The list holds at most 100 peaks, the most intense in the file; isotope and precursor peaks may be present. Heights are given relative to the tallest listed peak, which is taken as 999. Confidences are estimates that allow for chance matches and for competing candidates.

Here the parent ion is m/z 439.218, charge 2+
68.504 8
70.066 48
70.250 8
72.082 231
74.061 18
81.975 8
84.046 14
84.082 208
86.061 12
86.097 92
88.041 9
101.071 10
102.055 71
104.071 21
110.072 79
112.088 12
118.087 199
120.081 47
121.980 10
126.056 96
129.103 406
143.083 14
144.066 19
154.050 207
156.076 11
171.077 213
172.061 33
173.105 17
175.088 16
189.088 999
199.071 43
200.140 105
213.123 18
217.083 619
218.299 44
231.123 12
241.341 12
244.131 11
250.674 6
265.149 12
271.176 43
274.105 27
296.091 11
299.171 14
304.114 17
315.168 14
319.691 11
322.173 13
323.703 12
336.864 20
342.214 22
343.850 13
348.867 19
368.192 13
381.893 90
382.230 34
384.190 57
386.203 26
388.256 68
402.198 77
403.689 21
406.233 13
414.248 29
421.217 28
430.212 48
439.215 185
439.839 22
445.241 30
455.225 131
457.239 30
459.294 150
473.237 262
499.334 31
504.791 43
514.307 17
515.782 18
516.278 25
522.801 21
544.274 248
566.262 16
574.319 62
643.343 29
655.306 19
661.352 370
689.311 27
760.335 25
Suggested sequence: SESDAKAAV
Reliability: 99%
Not ruled out: none close
Modified residues: none; Formula: C35H60N10O16; Matched intensity: 57%; Protein's organism: Homo sapiens; Precursor neutral mass: 876.421 Da; Residues whose order the peaks leave open: S1-E2, K6-A7
Matched peaks: 189.088 [a2], 217.083 [b2], 661.352 [y7], 72.082 [immonium V], 84.082 [immonium K-NH3], 118.087 [y1], 439.215 [p^2], 459.294 [y5], 200.140 [int(AK)], 402.198 [int(SDAK)], 102.055 [immonium E], 388.256 [y4], 574.319 [y6], 430.212 [p-H2O^2], 271.176 [int(AKA)], 199.071 [b2-H2O], 643.343 [y7-H2O], 274.105 [int(SDA)], 689.311 [b7], 386.203 [int(DAKA)], 342.214 [int(AKAA)], 304.114 [b3], 315.168 [int(DAK)], 84.046 [immonium E-H2O], 143.083 [int(AA)], 322.173 [y7-H2O^2], 88.041 [immonium D]

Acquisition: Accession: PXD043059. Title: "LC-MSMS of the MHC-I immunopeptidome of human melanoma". Sample: Homo sapiens. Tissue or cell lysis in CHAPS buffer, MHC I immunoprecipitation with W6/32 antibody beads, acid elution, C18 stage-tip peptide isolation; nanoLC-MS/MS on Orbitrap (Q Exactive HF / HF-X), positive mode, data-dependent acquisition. Experimental condition: extract: MHC class I immunoprecipitated peptides. There was no protease digestion in this experiment.